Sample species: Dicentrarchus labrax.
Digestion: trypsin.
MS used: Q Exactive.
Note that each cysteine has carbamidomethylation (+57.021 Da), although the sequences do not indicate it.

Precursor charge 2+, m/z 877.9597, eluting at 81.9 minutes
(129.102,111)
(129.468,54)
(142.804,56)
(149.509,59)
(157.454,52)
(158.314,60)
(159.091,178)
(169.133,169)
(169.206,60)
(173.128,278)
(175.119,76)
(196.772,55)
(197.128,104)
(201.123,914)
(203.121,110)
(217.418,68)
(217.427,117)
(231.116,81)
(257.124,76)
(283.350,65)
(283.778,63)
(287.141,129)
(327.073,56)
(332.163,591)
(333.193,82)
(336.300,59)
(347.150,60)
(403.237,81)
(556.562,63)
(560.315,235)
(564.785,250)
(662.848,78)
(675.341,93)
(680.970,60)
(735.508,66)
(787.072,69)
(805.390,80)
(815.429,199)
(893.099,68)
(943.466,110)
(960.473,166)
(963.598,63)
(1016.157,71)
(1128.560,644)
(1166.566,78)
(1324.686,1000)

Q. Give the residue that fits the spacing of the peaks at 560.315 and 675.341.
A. The two peaks differ by 115.026; this matches aspartate (D), residue mass 115.027.

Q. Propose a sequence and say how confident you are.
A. {"TVMVPVPAGVEDGQTVR": "99%"}

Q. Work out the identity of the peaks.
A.
1324.686 → y13
201.123 → b2
1128.560 → y11
332.163 → b3
173.128 → a2
564.785 → y11++
560.315 → y5
169.133 → VP-CO internal
960.473 → y9
203.121 → VM-CO internal
197.128 → VP internal
675.341 → y6
231.116 → VM internal
662.848 → y13++
175.119 → y1

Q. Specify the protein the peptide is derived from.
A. DnaJ homolog subfamily A member 3, mitochondrial (dnaja3a, A0A8C4GUG4), residues 304 to 320.

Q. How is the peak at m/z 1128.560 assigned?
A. The peak at m/z 1128.560 is the ion y11, which here means the last 11 residues (PAGVEDGQTVR), charge 1+.

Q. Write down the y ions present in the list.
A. y1, y5, y6, y9, y11 and y13.